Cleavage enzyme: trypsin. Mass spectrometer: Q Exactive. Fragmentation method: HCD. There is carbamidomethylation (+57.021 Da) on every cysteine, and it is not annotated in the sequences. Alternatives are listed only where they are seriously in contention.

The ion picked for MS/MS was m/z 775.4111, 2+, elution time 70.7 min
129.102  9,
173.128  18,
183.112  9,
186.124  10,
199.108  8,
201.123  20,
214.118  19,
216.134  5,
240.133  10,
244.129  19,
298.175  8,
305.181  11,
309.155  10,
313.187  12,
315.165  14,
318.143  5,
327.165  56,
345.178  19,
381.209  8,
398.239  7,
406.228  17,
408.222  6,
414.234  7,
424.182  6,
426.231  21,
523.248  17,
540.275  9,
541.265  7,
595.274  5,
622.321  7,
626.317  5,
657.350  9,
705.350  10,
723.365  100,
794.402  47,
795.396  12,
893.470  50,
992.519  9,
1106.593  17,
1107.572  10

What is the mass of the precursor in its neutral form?
The expression (m/z − 1.00728) × 2 evaluates to 1548.808 Da.

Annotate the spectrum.
305.181 y(3) +GTK; 406.228 y(4) +T; 626.317 y(6) +GY; 723.365 y(7) +P; 794.402 y(8) +A; 893.470 y(9) +V; 244.129 b(3) +SGV; 345.178 b(4) +T; 657.350 b(7) +VNV; 129.102 y(1)-H2O; 705.350 y(7)-H2O; 327.165 b(4)-H2O; 426.231 b(5)-H2O; 540.275 b(6)-H2O; 541.265 b(6)-NH3; 216.134 a(3); 173.128 internal VT-CO; 183.112 internal VT-H2O; 186.124 internal VN-CO; 201.123 internal VT; 214.118 internal VN; 313.187 internal VNV; 315.165 internal TVN; 318.143 internal PGY; 414.234 internal VTVN

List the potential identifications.
SGVTVNVVAPGYTGTK
Confidence in the match: very high

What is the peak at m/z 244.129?
m/z 244.129 is identified as b(3), representing the first 3 residues (SGV), charge 1+.